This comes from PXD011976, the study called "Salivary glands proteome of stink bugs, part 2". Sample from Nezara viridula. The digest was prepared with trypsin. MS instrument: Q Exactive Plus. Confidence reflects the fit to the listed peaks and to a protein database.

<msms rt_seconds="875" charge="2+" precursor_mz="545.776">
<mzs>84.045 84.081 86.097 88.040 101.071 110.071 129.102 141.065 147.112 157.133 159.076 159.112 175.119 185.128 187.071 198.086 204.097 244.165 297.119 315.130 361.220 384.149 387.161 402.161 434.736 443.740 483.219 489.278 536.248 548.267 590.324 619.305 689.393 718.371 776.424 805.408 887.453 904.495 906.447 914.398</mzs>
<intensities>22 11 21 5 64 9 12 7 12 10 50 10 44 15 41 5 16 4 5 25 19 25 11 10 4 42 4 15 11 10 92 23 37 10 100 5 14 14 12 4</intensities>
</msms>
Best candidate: DAQSVTQSVR - 0.99
Theoretical neutral mass: 1089.5415 Da | Backbone bonds with an ion: 7 of 9 | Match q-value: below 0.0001
Identified fragments: 776.424 [y7]; 590.324 [y5]; 101.071 [imm. Q]; 159.076 [a2]; 175.119 [y1]; 443.740 [y8-H2O++]; 187.071 [b2]; 689.393 [y6]; 384.149 [b4-H2O]; 315.130 [b3]; 84.045 [imm. Q-NH3]; 361.220 [y3]; 489.278 [y4]; 887.453 [y8-NH3]; 402.161 [b4]; 297.119 [b3-H2O]; 88.040 [a1]; 483.219 [b5-H2O]